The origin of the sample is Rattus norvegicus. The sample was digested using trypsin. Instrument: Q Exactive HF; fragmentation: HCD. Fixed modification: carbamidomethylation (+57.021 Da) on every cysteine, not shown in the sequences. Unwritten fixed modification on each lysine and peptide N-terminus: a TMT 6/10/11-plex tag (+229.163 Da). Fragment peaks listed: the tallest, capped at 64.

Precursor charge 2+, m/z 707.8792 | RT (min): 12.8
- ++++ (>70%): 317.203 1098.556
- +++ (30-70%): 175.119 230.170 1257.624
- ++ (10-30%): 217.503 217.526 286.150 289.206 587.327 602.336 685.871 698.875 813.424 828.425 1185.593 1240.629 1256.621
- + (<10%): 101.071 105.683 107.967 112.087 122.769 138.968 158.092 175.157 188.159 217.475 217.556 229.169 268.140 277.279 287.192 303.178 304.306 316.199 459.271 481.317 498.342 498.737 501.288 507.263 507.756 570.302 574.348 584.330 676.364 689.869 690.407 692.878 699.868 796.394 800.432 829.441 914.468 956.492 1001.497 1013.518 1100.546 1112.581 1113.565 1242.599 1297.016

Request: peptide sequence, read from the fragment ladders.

Precursor neutral mass is 1413.744 Da (m/z 707.8792, charge state 2+).

y ladder from the C-terminus, baseline water + proton = 19.018:
y1 175.119: +156.101 = R
y2 303.178: +128.059 = Q
y ion 459.271: +156.093 = possibly R, or G + V (order not shown)
y ion 587.327: +128.056 = Q
y ion 813.424: +226.097 = possibly E + P (order not shown)
y ion 914.468: +101.044 = T
y ion 1001.497: +87.029 = S
y ion 1098.556: +97.059 = P
From: last y ion; to: whole peptide (MH+); difference: 316.20 = S with the terminal +229.16

Reading from the N-terminal end, the b series starts at a proton (1.007):
b1 317.203: +316.196 = S with the terminal +229.16
b3 501.288: +184.085 = possibly P + S (order not shown)
b4 602.336: +101.048 = T
b6 828.425: +226.089 = possibly E + P (order not shown)
b7 956.492: +128.067 = Q
b8 1013.518: +57.026 = G
b9 1112.581: +99.063 = V
b10 1240.629: +128.048 = Q
Spacing between the final b ion and MH+ minus water: 156.11 = R

These singly charged ions give only part of the sequence: SPST(226.089 Da)QGVQR.

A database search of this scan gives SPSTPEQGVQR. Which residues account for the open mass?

226.089 = PE (calculated 226.095)
Its calculated mass is 1413.741 Da, and the precursor gives 1413.744.

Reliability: almost certain, 99%
Fragment annotation: immonium Q 101.071, immonium R-NH3 112.087, y(1)-NH3 158.092, y(1) 175.119, tag ion 230.170, y(2)-NH3 286.150, a(1) 289.206, y(2) 303.178, b(1) 317.203, y(4) 459.271, b(3) 501.288, y(5)-NH3 570.302, b(4)-H2O 584.330, y(5) 587.327, b(4) 602.336, prec-H2O++ 698.875, y(7)-NH3 796.394, a(6) 800.432, y(7) 813.424, b(6) 828.425, y(8) 914.468, b(7) 956.492, y(9) 1001.497, b(8) 1013.518, y(10) 1098.556, b(9) 1112.581, b(10) 1240.629